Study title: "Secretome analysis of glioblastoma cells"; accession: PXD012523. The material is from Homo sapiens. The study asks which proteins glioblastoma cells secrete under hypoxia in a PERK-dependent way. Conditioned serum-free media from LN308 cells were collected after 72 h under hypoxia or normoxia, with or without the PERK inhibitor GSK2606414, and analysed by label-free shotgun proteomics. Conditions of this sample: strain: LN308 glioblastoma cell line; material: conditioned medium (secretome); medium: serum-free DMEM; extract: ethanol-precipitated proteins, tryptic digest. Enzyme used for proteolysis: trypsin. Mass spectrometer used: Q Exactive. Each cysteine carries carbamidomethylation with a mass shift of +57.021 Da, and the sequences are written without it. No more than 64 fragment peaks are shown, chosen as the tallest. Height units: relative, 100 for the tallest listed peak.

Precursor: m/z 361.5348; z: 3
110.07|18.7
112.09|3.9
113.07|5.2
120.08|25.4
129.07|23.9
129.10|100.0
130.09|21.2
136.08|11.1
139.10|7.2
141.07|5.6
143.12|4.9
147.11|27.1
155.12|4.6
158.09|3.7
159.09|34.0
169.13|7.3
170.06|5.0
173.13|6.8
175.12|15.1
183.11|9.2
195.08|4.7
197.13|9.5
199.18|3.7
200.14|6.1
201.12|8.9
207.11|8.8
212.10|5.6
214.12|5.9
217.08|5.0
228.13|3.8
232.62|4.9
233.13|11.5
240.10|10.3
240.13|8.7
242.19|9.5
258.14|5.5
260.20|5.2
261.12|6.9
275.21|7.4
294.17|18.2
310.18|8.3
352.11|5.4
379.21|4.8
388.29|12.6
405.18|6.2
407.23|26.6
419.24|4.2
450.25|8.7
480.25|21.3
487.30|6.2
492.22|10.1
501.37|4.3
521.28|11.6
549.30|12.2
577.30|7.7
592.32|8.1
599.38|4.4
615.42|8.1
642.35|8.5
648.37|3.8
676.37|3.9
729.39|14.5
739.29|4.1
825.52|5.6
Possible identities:
* RHWPVPYK, probability 0.99
Share of listed intensity explained: 45%
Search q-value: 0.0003
From protein: Bis(monoacylglycero)phosphate synthase CLN5 (CLN5, O75503)
Position in protein: 51-58
Species: Homo sapiens
Measured neutral mass: 1081.583 Da
Order taken from the database: R1-H2
Peak annotations:
immonium H 110.07
immonium R-NH3 112.09
y1-H2O 129.10
y1-NH3 130.09
immonium Y 136.08
y1 147.11
immonium W 159.09
b2 294.17
y2 310.18
y3 407.23
b3 480.25
a4 549.30
b4 577.30
a5 648.37
b5 676.37